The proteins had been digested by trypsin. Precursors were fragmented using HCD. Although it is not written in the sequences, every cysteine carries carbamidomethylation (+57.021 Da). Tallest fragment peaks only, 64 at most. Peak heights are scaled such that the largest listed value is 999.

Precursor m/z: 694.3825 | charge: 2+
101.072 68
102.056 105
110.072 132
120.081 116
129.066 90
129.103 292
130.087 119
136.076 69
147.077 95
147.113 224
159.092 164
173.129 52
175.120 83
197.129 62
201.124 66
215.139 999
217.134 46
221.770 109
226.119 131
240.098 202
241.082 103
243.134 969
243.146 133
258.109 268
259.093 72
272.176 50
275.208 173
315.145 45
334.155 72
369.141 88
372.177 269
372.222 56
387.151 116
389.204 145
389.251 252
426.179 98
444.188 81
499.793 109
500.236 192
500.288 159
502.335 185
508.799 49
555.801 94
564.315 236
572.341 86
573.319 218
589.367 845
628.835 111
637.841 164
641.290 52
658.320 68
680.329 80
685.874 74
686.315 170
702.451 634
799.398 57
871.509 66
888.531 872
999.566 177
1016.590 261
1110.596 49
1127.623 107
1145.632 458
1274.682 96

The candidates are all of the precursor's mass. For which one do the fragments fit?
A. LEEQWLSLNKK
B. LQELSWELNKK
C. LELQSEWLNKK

Select A (LEEQWLSLNKK). Number of matched b and y ions: 18 for A, 6 for B and 9 for C.

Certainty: confident, 99%
Fragment ions: 147.113 is y1; 275.208 is y2; 389.251 is y3; 502.335 is y4; 589.367 is y5; 702.451 is y6; 888.531 is y7; 1016.590 is y8; 508.799 is y8^2; 1145.632 is y9; 573.319 is y9^2; 1274.682 is y10; 637.841 is y10^2; 243.134 is b2; 372.177 is b3; 500.236 is b4; 686.315 is b5; 799.398 is b6; 129.103 is y1-H2O; 130.087 is y1-NH3; 372.222 is y3-NH3; 572.341 is y5-NH3; 871.509 is y7-NH3; 999.566 is y8-NH3; 499.793 is y8-H2O^2; 500.288 is y8-NH3^2; 1127.623 is y9-H2O; 564.315 is y9-H2O^2; 628.835 is y10-H2O^2; 215.139 is a2; 658.320 is a5; 685.874 is precursor-NH3^2; 173.129 is LS-CO internal; 201.124 is LS internal; 240.098 is EQ-H2O internal; 241.082 is EE-H2O internal; 243.146 is NK internal; 258.109 is EQ internal; 259.093 is EE internal; 315.145 is QW internal; 369.141 is EEQ-H2O internal; 387.151 is EEQ internal; 426.179 is EQW-H2O internal; 444.188 is EQW internal; 101.072 is Imm-Q; 102.056 is Imm-E; 159.092 is Imm-W